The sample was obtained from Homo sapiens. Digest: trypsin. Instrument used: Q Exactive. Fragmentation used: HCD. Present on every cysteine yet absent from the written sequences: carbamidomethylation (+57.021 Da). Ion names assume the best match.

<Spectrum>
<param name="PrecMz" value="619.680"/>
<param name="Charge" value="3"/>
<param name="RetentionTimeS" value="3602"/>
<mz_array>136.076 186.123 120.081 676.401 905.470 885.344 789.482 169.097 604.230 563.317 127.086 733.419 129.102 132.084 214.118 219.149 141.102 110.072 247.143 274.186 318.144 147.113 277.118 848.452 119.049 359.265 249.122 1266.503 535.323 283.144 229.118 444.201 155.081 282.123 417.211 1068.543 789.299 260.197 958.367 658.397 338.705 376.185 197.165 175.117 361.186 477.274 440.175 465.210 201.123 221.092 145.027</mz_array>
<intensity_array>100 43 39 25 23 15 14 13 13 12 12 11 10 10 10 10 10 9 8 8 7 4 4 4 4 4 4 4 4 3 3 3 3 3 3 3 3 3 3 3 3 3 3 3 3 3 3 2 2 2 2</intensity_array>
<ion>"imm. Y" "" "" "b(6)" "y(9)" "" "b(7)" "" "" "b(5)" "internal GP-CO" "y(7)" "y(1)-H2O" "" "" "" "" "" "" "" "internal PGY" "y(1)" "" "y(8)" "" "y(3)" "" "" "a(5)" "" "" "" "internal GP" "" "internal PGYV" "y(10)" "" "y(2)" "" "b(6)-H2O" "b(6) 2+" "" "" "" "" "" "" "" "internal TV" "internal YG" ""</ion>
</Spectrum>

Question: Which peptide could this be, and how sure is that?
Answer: {"KAYTVLLYGN(deam)GPGYVLK": 0.99}

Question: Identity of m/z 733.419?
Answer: m/z 733.419 is due to y(7), that is, the last 7 residues (GPGYVLK), charge 1+.

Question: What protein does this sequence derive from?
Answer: Alkaline phosphatase, placental type (ALPP, P05187), residues 408 to 424 (shared; other genes: 1).

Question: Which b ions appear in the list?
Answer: b5, b6 and b7.

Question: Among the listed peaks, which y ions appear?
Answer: y1, y2, y3, y7, y8, y9 and y10.